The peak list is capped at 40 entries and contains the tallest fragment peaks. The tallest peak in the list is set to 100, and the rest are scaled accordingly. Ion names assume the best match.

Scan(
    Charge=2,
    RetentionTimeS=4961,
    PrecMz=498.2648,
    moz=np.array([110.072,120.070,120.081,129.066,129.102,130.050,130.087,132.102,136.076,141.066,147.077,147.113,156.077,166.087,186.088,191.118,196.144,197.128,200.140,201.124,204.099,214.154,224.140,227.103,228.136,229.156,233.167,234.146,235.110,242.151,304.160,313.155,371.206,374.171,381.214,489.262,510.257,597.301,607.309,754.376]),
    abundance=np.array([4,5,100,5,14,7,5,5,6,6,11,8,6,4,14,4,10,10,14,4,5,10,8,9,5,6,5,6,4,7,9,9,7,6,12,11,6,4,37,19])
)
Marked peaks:
y1 +K 147.113
y2 +S 234.146
y3 +F 381.214
y4 +E 510.257
y5 +P 607.309
y5(2+) 304.160
y6 +F 754.376
b2 +QL 242.151
y1-H2O 129.102
y1-NH3 130.087
b2-H2O 224.140
b3-H2O 371.206
b5-H2O 597.301
a2 214.154
p-H2O(2+) 489.262
internal-PE 227.103
internal-FS 235.110
internal-FPE 374.171
imm(F) 120.081
Sequence: QLFPEFSK
ID confidence: 99%
Modified residues: none; Elemental formula: C48H70N10O13; Mass error: +2.7 ppm; Intensity explained: 66%; Protein match: Carboxypeptidase (ctsa, Q6PHJ3); Location: 151-158; Organism: Danio rerio; Observed mass: 994.515 Da; Termini: one end was not made by the enzyme; Residues whose order the peaks leave open: Q1-L2

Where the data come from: Sample origin: Danio rerio. Tissue lysis in NP-40 buffer, reduction/alkylation, protein aggregation capture on magnetic beads, trypsin/LysC digestion, C18 desalting; nanoLC 50 cm C18, 195 min gradient, Orbitrap Exploris 480 DDA Top15 HCD. Sample conditions: material: gut; genotype: wild type. Proteolysis was carried out with trypsin. Instrument: Orbitrap Exploris 480 (fragmentation by HCD).